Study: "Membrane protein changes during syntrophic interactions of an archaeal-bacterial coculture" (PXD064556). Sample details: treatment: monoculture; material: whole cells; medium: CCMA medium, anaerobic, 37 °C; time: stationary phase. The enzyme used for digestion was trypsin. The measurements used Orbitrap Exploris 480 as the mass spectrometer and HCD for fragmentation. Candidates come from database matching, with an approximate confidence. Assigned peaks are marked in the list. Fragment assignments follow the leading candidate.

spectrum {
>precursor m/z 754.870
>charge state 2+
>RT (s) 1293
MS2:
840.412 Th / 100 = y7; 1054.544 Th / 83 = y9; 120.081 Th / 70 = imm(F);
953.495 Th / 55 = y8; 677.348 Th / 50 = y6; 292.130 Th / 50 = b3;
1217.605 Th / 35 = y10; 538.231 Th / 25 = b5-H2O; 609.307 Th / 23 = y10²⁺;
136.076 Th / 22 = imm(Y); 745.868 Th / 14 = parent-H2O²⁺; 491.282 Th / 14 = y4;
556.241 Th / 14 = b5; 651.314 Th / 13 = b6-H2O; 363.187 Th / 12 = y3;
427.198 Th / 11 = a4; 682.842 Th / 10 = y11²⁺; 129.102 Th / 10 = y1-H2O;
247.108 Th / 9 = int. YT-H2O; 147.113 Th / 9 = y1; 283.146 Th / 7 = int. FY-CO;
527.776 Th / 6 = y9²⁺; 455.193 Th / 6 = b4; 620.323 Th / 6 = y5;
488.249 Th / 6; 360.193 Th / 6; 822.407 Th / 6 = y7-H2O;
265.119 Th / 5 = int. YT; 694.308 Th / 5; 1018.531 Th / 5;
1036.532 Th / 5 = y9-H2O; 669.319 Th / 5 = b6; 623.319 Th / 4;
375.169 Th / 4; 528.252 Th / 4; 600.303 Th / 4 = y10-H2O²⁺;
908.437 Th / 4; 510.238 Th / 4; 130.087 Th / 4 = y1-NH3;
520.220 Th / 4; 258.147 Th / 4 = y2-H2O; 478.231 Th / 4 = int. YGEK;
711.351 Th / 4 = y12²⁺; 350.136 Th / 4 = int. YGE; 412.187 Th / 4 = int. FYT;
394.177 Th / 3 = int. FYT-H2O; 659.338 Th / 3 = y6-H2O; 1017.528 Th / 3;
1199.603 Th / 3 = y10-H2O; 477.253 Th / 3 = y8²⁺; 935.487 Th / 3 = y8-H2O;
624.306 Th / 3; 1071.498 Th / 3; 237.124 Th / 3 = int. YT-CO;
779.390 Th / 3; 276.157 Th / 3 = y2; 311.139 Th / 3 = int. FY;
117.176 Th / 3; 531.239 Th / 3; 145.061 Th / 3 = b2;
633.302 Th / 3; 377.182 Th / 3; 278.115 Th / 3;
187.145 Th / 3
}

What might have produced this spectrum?
SGFYTIYGEKSEK (confidence 0.99)

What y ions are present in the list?
y1, y2, y3, y4, y5, y6, y7, y8, y9, y10, y11 and y12.

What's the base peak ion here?
m/z 840.412, ion y7, the last 7 residues (YGEKSEK), charge 1+.

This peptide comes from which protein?
Conserved hypothetical archaeal protein (MMP0344, Q6M0C7, Methanococcus maripaludis), residues 190 to 202.

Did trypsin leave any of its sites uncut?
Total missed: 1 (after K10).